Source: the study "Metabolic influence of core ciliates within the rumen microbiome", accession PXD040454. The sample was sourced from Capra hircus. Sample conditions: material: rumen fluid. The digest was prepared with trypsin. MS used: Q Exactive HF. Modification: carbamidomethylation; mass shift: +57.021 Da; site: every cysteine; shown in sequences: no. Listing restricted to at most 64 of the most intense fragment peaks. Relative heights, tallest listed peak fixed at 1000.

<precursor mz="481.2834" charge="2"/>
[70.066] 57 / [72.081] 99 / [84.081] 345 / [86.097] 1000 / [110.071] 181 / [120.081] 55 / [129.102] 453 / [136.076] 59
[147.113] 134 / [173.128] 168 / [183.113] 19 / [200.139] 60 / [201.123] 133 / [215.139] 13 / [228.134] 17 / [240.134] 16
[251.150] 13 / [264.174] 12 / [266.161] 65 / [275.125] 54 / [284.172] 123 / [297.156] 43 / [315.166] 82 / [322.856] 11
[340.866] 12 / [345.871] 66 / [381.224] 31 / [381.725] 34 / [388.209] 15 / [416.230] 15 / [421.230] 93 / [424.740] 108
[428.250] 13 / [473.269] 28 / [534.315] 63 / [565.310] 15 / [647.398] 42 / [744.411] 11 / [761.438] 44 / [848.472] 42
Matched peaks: immonium L/I 86.097, y1-H2O 129.102, immonium K-NH3 84.081, immonium H 110.071, a2 173.128, y1 147.113, b2 201.123, y2 284.172, y7²⁺ 424.740, y3 421.230, b3 315.166, y2-H2O 266.161, y4 534.315, int NL-CO 200.139, int HH 275.125, y6 761.438, b3-H2O 297.156, y7 848.472, y5 647.398, y6²⁺ 381.224, b2-H2O 183.113, int NL 228.134, int IHH 388.209, y7-NH3²⁺ 416.230, b4 428.250, int IH 251.150, y6-NH3 744.411
Peptide call: LSNLIHHK
Conf.: secure
Modified residues: none; Elemental formula: C43H72N14O11; Monoisotopic mass: 960.5505 Da; Precursor error: +1.8 ppm; Matched intensity: 88%; Cleavages seen: 7 of 7; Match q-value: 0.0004